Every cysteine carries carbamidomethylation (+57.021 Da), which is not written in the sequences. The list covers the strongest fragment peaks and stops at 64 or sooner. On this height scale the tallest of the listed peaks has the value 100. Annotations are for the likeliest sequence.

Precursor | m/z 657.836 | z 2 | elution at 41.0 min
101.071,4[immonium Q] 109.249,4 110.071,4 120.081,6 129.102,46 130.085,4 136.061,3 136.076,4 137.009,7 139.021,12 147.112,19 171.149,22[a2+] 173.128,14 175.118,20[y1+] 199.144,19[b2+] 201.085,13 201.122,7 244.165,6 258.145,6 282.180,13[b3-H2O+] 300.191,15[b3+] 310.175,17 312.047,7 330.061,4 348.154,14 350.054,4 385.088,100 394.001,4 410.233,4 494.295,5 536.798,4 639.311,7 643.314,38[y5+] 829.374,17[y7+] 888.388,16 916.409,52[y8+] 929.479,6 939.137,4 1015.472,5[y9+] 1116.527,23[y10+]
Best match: VVTVSGEPEQNR
Estimated probability: 0.99
Could also be: -
Modifications: none | Calculated mass: 1313.6575 Da | Matched intensity: 40% | Backbone bonds with an ion: 6 of 11 | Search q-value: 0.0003

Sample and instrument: Species in the dataset: Macaca mulatta and Rattus norvegicus. The study develops an antibody-free, single-shot LC-MS/MS method to profile phosphorylation across the whole heat-stable tau protein, first in young versus aged rat frontal cortex and then in rhesus macaque prefrontal cortex. Macaques of different ages, young (<18 years) and aged (>18 years), including an aged animal with known low tau phosphorylation, were analysed. Each sample was run as total lysate and after TiO2 phosphopeptide enrichment, using either DTT or TCEP reduction. Sample conditions: material: dorsolateral prefrontal cortex; time: 25.3 years of age; age group: aged; extract: heat-stable fraction, total lysate (unenriched). The peptides come from proteins digested with trypsin. The mass spectrometer used for acquisition was Q Exactive.